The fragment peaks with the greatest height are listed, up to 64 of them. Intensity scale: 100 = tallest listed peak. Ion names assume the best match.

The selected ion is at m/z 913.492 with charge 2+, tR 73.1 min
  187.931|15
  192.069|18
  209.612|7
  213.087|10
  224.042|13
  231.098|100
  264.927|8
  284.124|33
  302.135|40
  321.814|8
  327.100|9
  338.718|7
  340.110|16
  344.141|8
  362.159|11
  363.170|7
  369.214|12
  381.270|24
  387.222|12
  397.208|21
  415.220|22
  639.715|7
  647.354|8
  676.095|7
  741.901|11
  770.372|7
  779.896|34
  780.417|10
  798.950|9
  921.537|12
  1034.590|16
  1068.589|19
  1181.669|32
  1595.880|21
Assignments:
b2: 231.098
b3: 302.135
b4: 415.220
b12(2+): 741.901
b13: 1595.880
b2-H2O: 213.087
b3-H2O: 284.124
b4-H2O: 397.208
a4: 387.222
Candidate peptides:
  ETAIFKKPYYQIIPD - more likely than not
Neutral mass: 1824.969 Da

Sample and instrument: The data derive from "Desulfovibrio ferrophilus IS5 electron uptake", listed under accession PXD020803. The sample originates from Desulfovibrio ferrophilus. The digestion used trypsin. The mass spectrometer was Q Exactive HF.